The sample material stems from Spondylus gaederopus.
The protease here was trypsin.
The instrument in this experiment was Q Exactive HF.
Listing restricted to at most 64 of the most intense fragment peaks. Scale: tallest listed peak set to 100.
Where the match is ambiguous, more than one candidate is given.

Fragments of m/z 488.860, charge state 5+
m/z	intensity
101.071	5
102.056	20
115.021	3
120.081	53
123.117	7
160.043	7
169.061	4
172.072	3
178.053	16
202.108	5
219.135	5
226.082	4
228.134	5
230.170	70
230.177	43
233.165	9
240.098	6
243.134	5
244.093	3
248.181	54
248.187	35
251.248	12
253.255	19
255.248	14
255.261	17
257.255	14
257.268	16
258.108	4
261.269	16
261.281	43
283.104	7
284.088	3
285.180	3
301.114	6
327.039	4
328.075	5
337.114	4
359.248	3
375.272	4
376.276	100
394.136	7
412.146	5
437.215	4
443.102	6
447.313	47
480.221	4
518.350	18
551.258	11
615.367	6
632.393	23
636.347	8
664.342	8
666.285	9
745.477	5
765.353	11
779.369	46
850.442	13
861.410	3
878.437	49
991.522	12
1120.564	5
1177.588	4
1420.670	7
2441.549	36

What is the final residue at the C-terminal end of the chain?
Lysine, i.e. K.

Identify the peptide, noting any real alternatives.
- LGEHNIDVLEGNEQFINAAK(tmt), very high

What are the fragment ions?
376.276: y1; 447.313: y2; 518.350: y3; 632.393: y4; 745.477: y5; 437.215: b4; 551.258: b5; 664.342: b6; 779.369: b7; 878.437: b8; 991.522: b9; 1120.564: b10; 1177.588: b11; 1420.670: b13; 359.248: y1-17; 615.367: y4-17; 861.410: b8-17; 636.347: a6; 850.442: a8; 172.072: int GN; 226.082: int NE-18; 228.134: int NI; 240.098: int EQ-18; 243.134: int LE; 244.093: int NE; 258.108: int EQ; 283.104: int EGN-18; 301.114: int EGN; 480.221: int HNID; 101.071: imm. Q; 102.056: imm. E; 120.081: imm. F; 230.170: intact tag

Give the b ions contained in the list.
b4, b5, b6, b7, b8, b9, b10, b11 and b13.